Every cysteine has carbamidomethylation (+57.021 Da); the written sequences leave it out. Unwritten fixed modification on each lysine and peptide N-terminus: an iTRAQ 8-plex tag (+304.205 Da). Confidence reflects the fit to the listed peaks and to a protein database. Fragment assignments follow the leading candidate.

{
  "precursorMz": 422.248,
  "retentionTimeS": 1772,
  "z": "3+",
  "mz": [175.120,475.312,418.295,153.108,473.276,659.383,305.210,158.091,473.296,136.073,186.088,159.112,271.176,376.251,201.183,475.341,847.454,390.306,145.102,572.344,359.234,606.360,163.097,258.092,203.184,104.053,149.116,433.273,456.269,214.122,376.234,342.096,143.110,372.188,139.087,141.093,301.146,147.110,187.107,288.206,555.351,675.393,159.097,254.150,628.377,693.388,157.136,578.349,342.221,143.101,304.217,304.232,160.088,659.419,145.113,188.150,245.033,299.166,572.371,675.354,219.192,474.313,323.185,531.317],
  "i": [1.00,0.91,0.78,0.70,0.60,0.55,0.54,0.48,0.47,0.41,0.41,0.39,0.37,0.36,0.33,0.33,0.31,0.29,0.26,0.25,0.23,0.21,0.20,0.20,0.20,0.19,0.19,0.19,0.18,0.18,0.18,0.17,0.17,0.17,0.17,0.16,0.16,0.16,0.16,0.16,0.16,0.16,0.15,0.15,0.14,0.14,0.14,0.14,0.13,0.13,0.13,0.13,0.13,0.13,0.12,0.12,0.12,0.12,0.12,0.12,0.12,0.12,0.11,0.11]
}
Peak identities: 104.053 immonium M, 158.091 y1-NH3, 159.112 internal SV-CO, 175.120 y1, 186.088 internal NA, 187.107 internal SV, 271.176 y2-NH3, 288.206 y2, 305.210 cleaved tag, 359.234 y3, 372.188 internal SVNA, 390.306 a1, 418.295 b1, 473.276 y4, 475.312 b2, 572.344 y5, 606.360 b3, 659.383 y6, 675.393 b4-H2O, 693.388 b4, 847.454 y8
Sequence: IGMSVNAIR (0.99)
Theoretical neutral mass: 1263.7276 Da
Backbone bonds with an ion: 8 of 8
Source protein: Transcription elongation factor A1 (TCEA1, A0ABI7Y3J7)
Organism: Felis catus
Observed mass: 1263.722 Da
Order taken from the database: none

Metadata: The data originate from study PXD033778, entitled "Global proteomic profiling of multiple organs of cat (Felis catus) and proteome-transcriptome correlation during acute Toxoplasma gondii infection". The sample is from Felis catus. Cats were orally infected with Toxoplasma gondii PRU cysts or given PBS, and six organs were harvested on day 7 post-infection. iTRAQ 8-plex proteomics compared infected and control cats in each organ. Recorded for this sample: time: 7 days post-infection. The peptides come from proteins digested with trypsin. For these measurements the instrument was TripleTOF 5600.